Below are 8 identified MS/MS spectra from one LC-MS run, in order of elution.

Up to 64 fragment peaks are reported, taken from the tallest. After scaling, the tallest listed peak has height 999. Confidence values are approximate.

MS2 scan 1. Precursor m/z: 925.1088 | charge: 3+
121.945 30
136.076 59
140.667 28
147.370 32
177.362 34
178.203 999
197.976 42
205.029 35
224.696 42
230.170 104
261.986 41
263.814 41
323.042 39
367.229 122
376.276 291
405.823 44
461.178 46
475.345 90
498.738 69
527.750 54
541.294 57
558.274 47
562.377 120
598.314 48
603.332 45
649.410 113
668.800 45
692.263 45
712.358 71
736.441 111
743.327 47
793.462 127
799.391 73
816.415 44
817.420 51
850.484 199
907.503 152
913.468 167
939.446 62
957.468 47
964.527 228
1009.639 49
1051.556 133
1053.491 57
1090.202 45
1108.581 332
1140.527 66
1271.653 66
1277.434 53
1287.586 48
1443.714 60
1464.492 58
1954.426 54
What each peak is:
* 376.276 = y_1 +K(+229.16)
* 475.345 = y_2 +V
* 562.377 = y_3 +S
* 649.410 = y_4 +S
* 736.441 = y_5 +S
* 793.462 = y_6 +G
* 850.484 = y_7 +G
* 907.503 = y_8 +G
* 964.527 = y_9 +G
* 1051.556 = y_10 +S
* 1108.581 = y_11 +G
* 1271.653 = y_12 +Y
* 367.229 = b_1 +(+229.16)-H
* 541.294 = b_3 +SS
* 598.314 = b_4 +G
* 712.358 = b_6 +GG
* 799.391 = b_7 +S
* 136.076 = Y immonium
* 230.170 = whole tag
Candidate sequences: {"(+229.16)-HSSGGGSRGGSSSGGGYGSGGGGSSSVK(+229.16) selected as M+1": "probable, 90%"}
Theoretical neutral mass: 2771.3225 Da
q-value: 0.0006

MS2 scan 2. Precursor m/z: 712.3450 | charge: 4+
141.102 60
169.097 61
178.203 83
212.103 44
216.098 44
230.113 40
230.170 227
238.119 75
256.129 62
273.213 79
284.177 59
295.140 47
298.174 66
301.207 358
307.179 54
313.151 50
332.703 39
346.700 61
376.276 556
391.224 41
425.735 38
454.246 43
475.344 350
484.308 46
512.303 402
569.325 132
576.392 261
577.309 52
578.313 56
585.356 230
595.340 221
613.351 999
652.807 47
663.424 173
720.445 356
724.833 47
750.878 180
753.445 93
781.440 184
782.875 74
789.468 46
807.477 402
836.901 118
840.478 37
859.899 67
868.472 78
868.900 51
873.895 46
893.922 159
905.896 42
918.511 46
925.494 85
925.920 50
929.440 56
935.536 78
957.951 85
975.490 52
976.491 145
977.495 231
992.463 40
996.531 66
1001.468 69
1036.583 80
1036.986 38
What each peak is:
* 376.276 = y_1 +K(+229.16)
* 475.344 = y_2 +V
* 576.392 = y_3 +T
* 663.424 = y_4 +S
* 720.445 = y_5 +G
* 807.477 = y_6 +S
* 935.536 = y_7 +Q
* 1036.583 = y_8 +T
* 868.900 = y_15++
* 925.920 = y_16++ +N
* 301.207 = b_1 +(+229.16)-A
* 512.303 = b_3 +PN
* 613.351 = b_4 +T
* 781.440 = b_6 +PA
* 868.472 = b_7 +S
* 925.494 = b_8 +G
* 996.531 = b_9 +A
* 789.468 = y_6-H2O
* 918.511 = y_7-NH3
* 836.901 = y_15-CH4SO++
* 859.899 = y_15-H2O++
* 893.922 = y_16-CH4SO++
* 595.340 = b_4-H2O
* 273.213 = a_1
* 484.308 = a_3
* 585.356 = a_4
* 753.445 = a_6
* 840.478 = a_7
* 141.102 = PA-CO internal
* 169.097 = PA internal
* 212.103 = PN internal
* 216.098 = NT internal
* 230.113 = QT internal
* 238.119 = PAS-H2O internal
* 256.129 = PAS internal
* 295.140 = PNT-H2O internal
* 313.151 = PNT internal
* 230.170 = whole tag
Candidate sequences: {"(+229.16)-APNTPASGANGDGSM(+15.99)SQTQSGSTVK(+229.16) + a sodium ion in place of a proton (+21.982 Da) (site open)": "probable, 90%"}

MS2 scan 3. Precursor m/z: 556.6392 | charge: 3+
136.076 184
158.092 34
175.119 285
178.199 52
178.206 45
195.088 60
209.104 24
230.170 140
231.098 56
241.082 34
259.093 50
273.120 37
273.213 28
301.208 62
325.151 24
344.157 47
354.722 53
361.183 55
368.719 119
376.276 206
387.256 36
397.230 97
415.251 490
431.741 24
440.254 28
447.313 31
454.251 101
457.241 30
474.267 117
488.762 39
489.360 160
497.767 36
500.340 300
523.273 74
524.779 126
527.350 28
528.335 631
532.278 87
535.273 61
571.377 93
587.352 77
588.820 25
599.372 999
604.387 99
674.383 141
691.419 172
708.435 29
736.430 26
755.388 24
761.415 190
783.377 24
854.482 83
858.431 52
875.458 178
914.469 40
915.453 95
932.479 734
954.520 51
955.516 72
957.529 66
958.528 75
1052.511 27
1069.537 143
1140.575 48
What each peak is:
* 175.119 = y_1 +R
* 361.183 = y_3 +AD
* 474.267 = y_4 +I
* 587.352 = y_5 +I
* 674.383 = y_6 +S
* 761.415 = y_7 +S
* 875.458 = y_8 +N
* 932.479 = y_9 +G
* 1069.537 = y_10 +H
* 535.273 = y_10++
* 1140.575 = y_11 +A
* 301.208 = b_1 +(+229.16)-A
* 415.251 = b_2 +N
* 528.335 = b_3 +I
* 599.372 = b_4 +A
* 736.430 = b_5 +H
* 368.719 = b_5++
* 397.230 = b_6++ +G
* 454.251 = b_7++ +N
* 497.767 = b_8++ +S
* 158.092 = y_1-NH3
* 273.120 = y_2-NH3
* 344.157 = y_3-NH3
* 457.241 = y_4-NH3
* 858.431 = y_8-NH3
* 914.469 = y_9-H2O
* 915.453 = y_9-NH3
* 1052.511 = y_10-NH3
* 488.762 = b_8-H2O++
* 532.278 = b_9-H2O++
* 588.820 = b_10-H2O++
* 273.213 = a_1
* 387.256 = a_2
* 500.340 = a_3
* 571.377 = a_4
* 708.435 = a_5
* 195.088 = HG internal
* 209.104 = AH internal
* 230.170 = whole tag
Candidate sequences: {"(+229.16)-ANIAHGNSSIIADR": "secure, 99%"}
Theoretical neutral mass: 1666.8954 Da
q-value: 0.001

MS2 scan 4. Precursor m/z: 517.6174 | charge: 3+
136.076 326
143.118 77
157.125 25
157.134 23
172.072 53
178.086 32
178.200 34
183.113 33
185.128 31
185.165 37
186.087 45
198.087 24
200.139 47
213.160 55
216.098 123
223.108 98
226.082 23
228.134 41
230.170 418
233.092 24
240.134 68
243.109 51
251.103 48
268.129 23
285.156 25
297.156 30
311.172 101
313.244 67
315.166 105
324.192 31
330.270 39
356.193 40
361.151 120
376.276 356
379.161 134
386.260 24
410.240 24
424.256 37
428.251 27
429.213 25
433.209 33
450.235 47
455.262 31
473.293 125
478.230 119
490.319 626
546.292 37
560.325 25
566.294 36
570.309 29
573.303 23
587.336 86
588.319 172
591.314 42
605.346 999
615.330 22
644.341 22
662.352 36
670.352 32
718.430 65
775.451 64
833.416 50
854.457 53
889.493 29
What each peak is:
* 376.276 = y_1 +K(+229.16)
* 490.319 = y_2 +N
* 605.346 = y_3 +D
* 718.430 = y_4 +L
* 775.451 = y_5 +G
* 889.493 = y_6 +N
* 251.103 = b_2 +YS
* 379.161 = b_3 +Q
* 478.230 = b_4 +V
* 591.314 = b_5 +L
* 662.352 = b_6 +A
* 833.416 = b_8 +NG
* 473.293 = y_2-NH3
* 587.336 = y_3-H2O
* 588.319 = y_3-NH3
* 233.092 = b_2-H2O
* 361.151 = b_3-H2O
* 573.303 = b_5-H2O
* 644.341 = b_6-H2O
* 223.108 = a_2
* 450.235 = a_4
* 157.134 = LA-CO internal
* 172.072 = NG internal
* 185.128 = LA internal
* 185.165 = VL-CO internal
* 186.087 = AN internal
* 198.087 = SQ-H2O internal
* 200.139 = QV-CO internal
* 213.160 = VL internal
* 216.098 = SQ internal
* 228.134 = QV internal
* 243.109 = ANG internal
* 285.156 = NGL internal
* 297.156 = SQV-H2O internal
* 315.166 = SQV internal
* 356.193 = LANG internal
* 428.251 = SQVL internal
* 136.076 = Y immonium
* 230.170 = whole tag
Candidate sequences: {"YSQVLANGLDNK(+229.16)": "secure, 99%"}
Theoretical neutral mass: 1549.8303 Da
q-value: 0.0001

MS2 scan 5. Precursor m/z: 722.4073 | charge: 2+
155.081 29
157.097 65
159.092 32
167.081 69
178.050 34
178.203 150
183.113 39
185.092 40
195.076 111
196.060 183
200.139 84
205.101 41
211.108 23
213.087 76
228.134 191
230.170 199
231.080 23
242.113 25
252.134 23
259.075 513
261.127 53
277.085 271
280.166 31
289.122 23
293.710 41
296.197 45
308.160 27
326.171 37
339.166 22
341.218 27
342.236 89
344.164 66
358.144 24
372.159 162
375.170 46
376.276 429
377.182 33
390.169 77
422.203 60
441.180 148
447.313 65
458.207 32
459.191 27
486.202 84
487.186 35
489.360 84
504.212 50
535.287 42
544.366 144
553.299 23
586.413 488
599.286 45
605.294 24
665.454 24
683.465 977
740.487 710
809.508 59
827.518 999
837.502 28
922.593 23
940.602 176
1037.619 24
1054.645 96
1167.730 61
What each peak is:
* 376.276 = y_1 +K(+229.16)
* 489.360 = y_2 +L
* 586.413 = y_3 +P
* 683.465 = y_4 +P
* 740.487 = y_5 +G
* 827.518 = y_6 +S
* 940.602 = y_7 +I
* 1054.645 = y_8 +N
* 1167.730 = y_9 +L
* 277.085 = b_2 +EM(+15.99)
* 390.169 = b_3 +L
* 504.212 = b_4 +N
* 665.454 = y_4-H2O
* 809.508 = y_6-H2O
* 922.593 = y_7-H2O
* 1037.619 = y_8-NH3
* 213.087 = b_2-CH4SO
* 259.075 = b_2-H2O
* 326.171 = b_3-CH4SO
* 372.159 = b_3-H2O
* 486.202 = b_4-H2O
* 487.186 = b_4-NH3
* 553.299 = b_5-CH4SO
* 599.286 = b_5-H2O
* 155.081 = GP internal
* 200.139 = LN-CO internal
* 228.134 = LN internal
* 242.113 = SGP internal
* 252.134 = GPP internal
* 261.127 = M(+15.99)L internal
* 339.166 = SGPP internal
* 341.218 = LNI internal
* 375.170 = M(+15.99)LN internal
* 230.170 = whole tag
Candidate sequences: {"EM(+15.99)LNISGPPLK(+229.16)": "secure, 99%"}
Theoretical neutral mass: 1442.8006 Da
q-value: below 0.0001

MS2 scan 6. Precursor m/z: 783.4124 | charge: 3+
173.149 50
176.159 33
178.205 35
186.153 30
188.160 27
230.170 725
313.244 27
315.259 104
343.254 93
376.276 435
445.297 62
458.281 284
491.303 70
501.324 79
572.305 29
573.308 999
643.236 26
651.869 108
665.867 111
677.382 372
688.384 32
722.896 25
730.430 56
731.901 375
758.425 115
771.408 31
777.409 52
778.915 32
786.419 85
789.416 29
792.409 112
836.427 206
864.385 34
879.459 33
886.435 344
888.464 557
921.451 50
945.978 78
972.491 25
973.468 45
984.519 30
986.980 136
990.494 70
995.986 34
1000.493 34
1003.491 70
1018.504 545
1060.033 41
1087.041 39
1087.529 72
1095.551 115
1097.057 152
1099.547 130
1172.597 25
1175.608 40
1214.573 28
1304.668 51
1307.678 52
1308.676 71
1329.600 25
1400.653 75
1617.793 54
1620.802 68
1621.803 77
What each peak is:
* 376.276 = y_1 +K(+229.16)
* 491.303 = y_2 +D
* 677.382 = y_3 +W
* 792.409 = y_4 +D
* 921.451 = y_5 +E
* 1018.504 = y_6 +P
* 688.384 = y_7++ +K(+229.16)
* 731.901 = y_8++ +S
* 789.416 = y_9++ +D
* 888.464 = y_11++ +PT
* 945.978 = y_12++ +D
* 1003.491 = y_13++ +D
* 343.254 = b_1 +(+229.16)-I
* 458.281 = b_2 +D
* 573.308 = b_3 +D
* 771.408 = b_5 +PT
* 886.435 = b_6 +D
* 973.468 = b_7 +S
* 665.867 = b_8++ +K(+229.16)
* 778.915 = b_10++ +PE
* 836.427 = b_11++ +D
* 986.980 = b_13++ +WD
* 1000.493 = y_6-H2O
* 722.896 = y_8-H2O++
* 879.459 = y_11-H2O++
* 315.259 = a_1
* 777.409 = parent-H2O+++
* 445.297 = SK(+229.16) internal
* 643.236 = PEDWD internal
* 758.425 = PTDSK(+229.16) internal
* 230.170 = whole tag
Candidate sequences: {"(+229.16)-IDDPTDSK(+229.16)PEDWDK(+229.16)": "secure, 99%"}
Theoretical neutral mass: 2347.2152 Da
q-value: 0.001

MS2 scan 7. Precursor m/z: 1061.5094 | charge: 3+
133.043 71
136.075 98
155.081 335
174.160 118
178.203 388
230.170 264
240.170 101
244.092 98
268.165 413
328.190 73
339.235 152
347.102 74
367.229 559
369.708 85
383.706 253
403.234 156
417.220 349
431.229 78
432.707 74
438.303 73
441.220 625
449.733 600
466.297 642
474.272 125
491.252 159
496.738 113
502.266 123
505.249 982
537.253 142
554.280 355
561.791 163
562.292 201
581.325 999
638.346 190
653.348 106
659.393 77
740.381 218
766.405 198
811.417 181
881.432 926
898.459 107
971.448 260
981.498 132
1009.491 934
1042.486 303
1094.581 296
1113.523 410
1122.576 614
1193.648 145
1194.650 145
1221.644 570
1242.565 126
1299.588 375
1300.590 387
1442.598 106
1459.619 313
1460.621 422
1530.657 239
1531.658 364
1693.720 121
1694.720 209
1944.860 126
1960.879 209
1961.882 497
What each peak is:
* 417.220 = y_4
* 554.280 = y_5 +H
* 653.348 = y_6 +V
* 740.381 = y_7 +S
* 811.417 = y_8 +A
* 971.448 = y_9 +C(+57.02)
* 1042.486 = y_10 +A
* 1113.523 = y_11 +A
* 1242.565 = y_12 +E
* 1299.588 = y_13 +G
* 1459.619 = y_14 +C(+57.02)
* 1530.657 = y_15 +A
* 1693.720 = y_16 +Y
* 1960.879 = y_19 +PGL
* 367.229 = b_1 +(+229.16)-H
* 466.297 = b_2 +V
* 581.325 = b_3 +N(+0.98)
* 638.346 = b_4 +G
* 766.405 = b_5 +Q
* 383.706 = b_5++
* 881.432 = b_6 +D
* 441.220 = b_6++
* 1009.491 = b_7 +Q
* 505.249 = b_7++
* 1122.576 = b_8 +I
* 561.791 = b_8++
* 1221.644 = b_9 +V
* 537.253 = y_5-NH3
* 1442.598 = y_14-NH3
* 432.707 = b_6-NH3++
* 496.738 = b_7-NH3++
* 339.235 = a_1
* 438.303 = a_2
* 981.498 = a_7
* 1094.581 = a_8
* 1193.648 = a_9
* 155.081 = PG internal
* 244.092 = QD internal
* 268.165 = PGL internal
* 347.102 = C(+57.02)GE internal
* 431.229 = PGLY internal
* 502.266 = PGLYA internal
* 133.043 = C(cam) immonium
* 136.075 = Y immonium
* 230.170 = whole tag
* 562.292 = b_8++ M+1
* 1194.650 = a_9 M+1
* 1300.590 = y_13 M+1
* 1460.621 = y_14 M+1
* 1531.658 = y_15 M+1
* 1694.720 = y_16 M+1
* 1961.882 = y_19 M+1
Candidate sequences: {"(+229.16)-HVN(+0.98)GQDQIVPGLYAC(+57.02)GEAAC(+57.02)ASVHGANR selected as M+1": "probable, 90%"}
Theoretical neutral mass: 3180.5032 Da

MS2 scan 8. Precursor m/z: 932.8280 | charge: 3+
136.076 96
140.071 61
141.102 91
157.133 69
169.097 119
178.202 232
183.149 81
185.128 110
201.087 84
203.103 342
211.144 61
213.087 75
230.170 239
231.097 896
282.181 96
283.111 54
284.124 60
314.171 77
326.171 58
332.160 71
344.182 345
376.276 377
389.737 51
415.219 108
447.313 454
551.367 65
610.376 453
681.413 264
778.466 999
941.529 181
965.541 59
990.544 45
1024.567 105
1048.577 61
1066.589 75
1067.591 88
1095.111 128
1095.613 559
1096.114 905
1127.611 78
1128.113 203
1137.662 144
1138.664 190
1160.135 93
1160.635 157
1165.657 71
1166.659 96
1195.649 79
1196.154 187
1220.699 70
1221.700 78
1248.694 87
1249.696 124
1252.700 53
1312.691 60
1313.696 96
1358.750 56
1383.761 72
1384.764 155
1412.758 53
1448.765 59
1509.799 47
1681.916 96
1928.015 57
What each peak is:
* 376.276 = y_1 +K(+229.16)
* 447.313 = y_2 +A
* 610.376 = y_3 +Y
* 681.413 = y_4 +A
* 778.466 = y_5 +P
* 389.737 = y_5++
* 941.529 = y_6 +Y
* 231.097 = b_2 +TE
* 344.182 = b_3 +L
* 415.219 = b_4 +A
* 1024.567 = y_7-CH4SO
* 213.087 = b_2-H2O
* 326.171 = b_3-H2O
* 203.103 = a_2
* 141.102 = PA-CO internal
* 157.133 = LA-CO internal
* 169.097 = PA internal
* 183.149 = PI-CO internal
* 185.128 = LA internal
* 201.087 = AE internal
* 211.144 = PI internal
* 282.181 = PIA internal
* 314.171 = ELA internal
* 332.160 = YPA internal
* 551.367 = PIAIR internal
* 136.076 = Y immonium
* 230.170 = whole tag
Candidate sequences: {"TELAEPIAIRPTSETVM(+15.99)YPAYAK(+229.16)": "probable, 85%"}
Theoretical neutral mass: 2795.4618 Da
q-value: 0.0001

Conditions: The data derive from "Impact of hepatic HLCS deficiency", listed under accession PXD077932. Biological source: Mus musculus. Recorded for this sample: run type: fraction series; material: liver; genotype: Hlcs floxed; time: 24 h fasted; tmt mix: eGFP-injected control and iCre-injected Hlcs liver knockout; fraction: 16. Protease: trypsin. Instrument: Orbitrap Fusion Lumos (fragmentation by HCD).